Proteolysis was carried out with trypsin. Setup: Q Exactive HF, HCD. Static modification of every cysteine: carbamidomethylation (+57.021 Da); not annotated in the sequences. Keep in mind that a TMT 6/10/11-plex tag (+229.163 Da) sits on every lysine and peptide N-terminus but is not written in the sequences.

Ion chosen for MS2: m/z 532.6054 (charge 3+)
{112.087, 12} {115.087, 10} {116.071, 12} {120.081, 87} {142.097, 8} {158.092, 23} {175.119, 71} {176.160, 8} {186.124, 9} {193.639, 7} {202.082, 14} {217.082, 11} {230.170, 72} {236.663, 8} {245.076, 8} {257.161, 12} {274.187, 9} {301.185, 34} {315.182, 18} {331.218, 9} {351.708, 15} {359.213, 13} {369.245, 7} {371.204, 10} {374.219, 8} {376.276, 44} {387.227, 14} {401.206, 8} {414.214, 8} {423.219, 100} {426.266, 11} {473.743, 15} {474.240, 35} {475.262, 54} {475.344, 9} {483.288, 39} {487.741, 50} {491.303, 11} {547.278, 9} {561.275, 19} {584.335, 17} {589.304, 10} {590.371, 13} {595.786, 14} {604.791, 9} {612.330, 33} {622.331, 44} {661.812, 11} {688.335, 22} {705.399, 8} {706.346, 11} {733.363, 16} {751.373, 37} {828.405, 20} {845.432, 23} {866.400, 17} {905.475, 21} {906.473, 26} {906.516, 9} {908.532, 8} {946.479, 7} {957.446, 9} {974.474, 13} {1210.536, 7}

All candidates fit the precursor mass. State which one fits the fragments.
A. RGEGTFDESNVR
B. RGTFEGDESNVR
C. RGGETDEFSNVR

Answer: C
How many b and y ions does each candidate match? 10 for A, 8 for B and 16 for C.

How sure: 0.99
Interpreted peaks:
mz,ion
112.087,imm R-NH3
120.081,imm F
158.092,y1-NH3
175.119,y1
193.639,b1²⁺
202.082,int SN
217.082,int TD
230.170,cleaved tag
245.076,int DE
257.161,y2-NH3
274.187,y2
315.182,b4²⁺
371.204,y3-NH3
414.214,b6-H2O²⁺
423.219,b6²⁺
426.266,b2-NH3
475.262,y4
483.288,b3-NH3
487.741,b7²⁺
561.275,b8²⁺
595.786,b9-H2O²⁺
604.791,b9²⁺
612.330,b4-NH3
622.331,y5
661.812,b10²⁺
733.363,y6-H2O
751.373,y6
828.405,b6-NH3
845.432,b6
866.400,y7
946.479,a7
957.446,b7-NH3
974.474,b7
1210.536,y11